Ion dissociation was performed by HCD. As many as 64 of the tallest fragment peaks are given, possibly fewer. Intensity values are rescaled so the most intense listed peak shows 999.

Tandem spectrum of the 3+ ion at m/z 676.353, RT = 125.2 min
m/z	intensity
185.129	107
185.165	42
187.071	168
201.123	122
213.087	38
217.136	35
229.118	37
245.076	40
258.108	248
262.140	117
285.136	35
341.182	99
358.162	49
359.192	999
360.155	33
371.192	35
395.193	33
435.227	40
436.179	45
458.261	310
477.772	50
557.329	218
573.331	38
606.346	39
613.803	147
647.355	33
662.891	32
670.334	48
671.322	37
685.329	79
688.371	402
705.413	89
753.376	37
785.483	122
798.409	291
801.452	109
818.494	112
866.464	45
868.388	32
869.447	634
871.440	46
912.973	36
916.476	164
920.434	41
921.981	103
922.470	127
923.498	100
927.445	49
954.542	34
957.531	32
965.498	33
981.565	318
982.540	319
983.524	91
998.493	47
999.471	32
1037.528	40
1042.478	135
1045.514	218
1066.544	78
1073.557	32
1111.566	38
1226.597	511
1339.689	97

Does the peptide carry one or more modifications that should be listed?
No modification to report.

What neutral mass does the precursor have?
That works out to 2026.037 Da: (m/z − 1.00728) × 3.

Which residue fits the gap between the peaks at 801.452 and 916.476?
Gap of 115.024 observed, consistent with residue mass 115.027 for aspartate (D).

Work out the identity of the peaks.
- y2, 262.140
- y3, 359.192
- y4, 458.261
- y5, 557.329
- y6, 688.371
- y7, 801.452
- y8, 916.476
- y9, 1045.514
- b2, 185.129
- b7, 798.409
- b8, 869.447
- b8 2+, 435.227
- b9, 982.540
- b10, 1111.566
- b11, 1226.597
- b11 2+, 613.803
- b12, 1339.689
- y3-H2O, 341.182
- b9-NH3, 965.498
- a9, 954.542
- DA internal, 187.071
- LD-CO internal, 201.123
- PD internal, 213.087
- LD internal, 229.118
- ED internal, 245.076
- IED internal, 358.162
- DLM internal, 360.155

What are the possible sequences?
AINDRLDAIEDLMVVPDK (99%)

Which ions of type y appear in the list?
y2, y3, y4, y5, y6, y7, y8 and y9.

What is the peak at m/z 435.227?
The peak at m/z 435.227 is the ion b8 2+, which here means the first 8 residues (AINDRLDA), charge 2+.